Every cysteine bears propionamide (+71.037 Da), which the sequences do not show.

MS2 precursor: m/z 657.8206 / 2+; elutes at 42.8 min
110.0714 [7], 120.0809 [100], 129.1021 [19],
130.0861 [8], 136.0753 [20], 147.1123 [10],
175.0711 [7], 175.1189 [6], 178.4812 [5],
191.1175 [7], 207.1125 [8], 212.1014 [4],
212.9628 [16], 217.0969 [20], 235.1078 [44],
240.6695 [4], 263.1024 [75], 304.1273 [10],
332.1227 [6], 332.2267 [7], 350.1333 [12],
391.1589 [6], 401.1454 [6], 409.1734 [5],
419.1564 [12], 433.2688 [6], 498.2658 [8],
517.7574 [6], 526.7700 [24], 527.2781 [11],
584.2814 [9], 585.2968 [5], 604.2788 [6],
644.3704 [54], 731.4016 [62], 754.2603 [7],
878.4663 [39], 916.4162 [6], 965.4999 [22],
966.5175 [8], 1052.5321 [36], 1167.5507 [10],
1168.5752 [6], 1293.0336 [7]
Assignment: FDSSFSPNTGKK [0.99]
Modifications: none | Calculated mass: 1313.6252 Da | Precursor error: +1.1 ppm | Matched intensity: 75% | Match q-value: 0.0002 | Measured neutral mass: 1313.627 Da | Peptide ends: one end was not made by the enzyme | Residues the ladder does not order: P7-T9, G10-K11
Ions assigned: y_1 147.1123 | y_3 332.2267 | y_6 644.3704 | y_7 731.4016 | y_8 878.4663 | y_9 965.4999 | y_10 1052.5321 | y_10²⁺ 526.7700 | y_11 1167.5507 | y_11²⁺ 584.2814 | b_2 263.1024 | b_3 350.1333 | y_1-H2O 129.1021 | y_1-NH3 130.0861 | b_3-H2O 332.1227 | b_4-H2O 419.1564 | a_2 235.1078 | int SS 175.0711 | int PN 212.1014 | int PNTGK 498.2658 | imm. F 120.0809

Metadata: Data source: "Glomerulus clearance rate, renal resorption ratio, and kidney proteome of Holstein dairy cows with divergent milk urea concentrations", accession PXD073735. Species sampled: Bos taurus. Conditions of this sample: strain: German Holstein; material: kidney cortex and medulla; medium: total mixed ration, 15% crude protein. Proteolysis was carried out with trypsin. The mass spectrometer used for acquisition was Q Exactive HF.